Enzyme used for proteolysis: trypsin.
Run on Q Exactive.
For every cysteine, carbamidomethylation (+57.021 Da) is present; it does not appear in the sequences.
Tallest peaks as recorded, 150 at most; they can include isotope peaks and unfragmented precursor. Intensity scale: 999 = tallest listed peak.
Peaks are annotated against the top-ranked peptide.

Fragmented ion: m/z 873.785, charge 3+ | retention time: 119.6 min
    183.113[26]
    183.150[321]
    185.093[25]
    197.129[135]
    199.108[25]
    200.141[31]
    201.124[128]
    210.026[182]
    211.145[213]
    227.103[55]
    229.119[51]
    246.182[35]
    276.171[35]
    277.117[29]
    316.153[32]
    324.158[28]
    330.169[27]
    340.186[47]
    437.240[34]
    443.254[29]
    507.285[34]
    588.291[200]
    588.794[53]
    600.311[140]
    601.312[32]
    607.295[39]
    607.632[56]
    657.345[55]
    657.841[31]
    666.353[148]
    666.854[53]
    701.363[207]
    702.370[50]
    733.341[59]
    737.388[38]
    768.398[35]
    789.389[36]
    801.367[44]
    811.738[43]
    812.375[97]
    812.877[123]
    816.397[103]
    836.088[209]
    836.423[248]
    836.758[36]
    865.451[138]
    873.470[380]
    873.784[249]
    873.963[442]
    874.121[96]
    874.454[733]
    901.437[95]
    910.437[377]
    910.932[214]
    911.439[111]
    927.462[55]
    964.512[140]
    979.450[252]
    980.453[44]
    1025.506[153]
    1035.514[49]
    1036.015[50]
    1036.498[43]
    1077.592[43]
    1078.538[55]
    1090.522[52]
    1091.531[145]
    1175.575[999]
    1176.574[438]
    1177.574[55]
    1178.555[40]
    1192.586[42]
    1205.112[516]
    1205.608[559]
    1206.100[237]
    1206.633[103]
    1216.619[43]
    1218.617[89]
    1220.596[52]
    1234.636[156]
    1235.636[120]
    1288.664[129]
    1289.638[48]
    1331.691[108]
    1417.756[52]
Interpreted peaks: 600.31 (y5+) | 701.36 (y6+) | 816.40 (y7+) | 979.45 (y8+) | 1078.54 (y9+) | 1175.58 (y10+) | 588.29 (y10++) | 1288.66 (y11+) | 1035.51 (y17++) | 1205.11 (y20++) | 836.09 (y21+++) | 211.15 (b2+) | 437.24 (b4+) | 1331.69 (b11+) | 666.35 (b11++) | 657.35 (b11-H2O++) | 183.15 (a2+) | 873.78 (precursor+++) | 197.13 (PV internal) | 199.11 (TP internal) | 227.10 (PE internal) | 276.17 (FK internal) | 324.16 (PPE internal) | 340.19 (PEL internal) | 588.79 (y10++ 13C) | 601.31 (y5+ 13C) | 657.84 (b11-H2O++ 13C) | 666.85 (b11++ 13C) | 702.37 (y6+ 13C) | 836.42 (y21+++ 13C) | 836.76 (y21+++ 13C2) | 874.12 (precursor+++ 13C) | 980.45 (y8+ 13C) | 1036.02 (y17++ 13C) | 1176.57 (y10+ 13C) | 1177.57 (y10+ 13C2) | 1205.61 (y20++ 13C) | 1206.10 (y20++ 13C2)
Plausible peptides:
1. LPPELFTEEFKLPVYDTPQAER, probable, 90%
Mods: none; Matched intensity: 55%; Backbone bonds with an ion: 11 of 21; Neutral mass: 2618.333 Da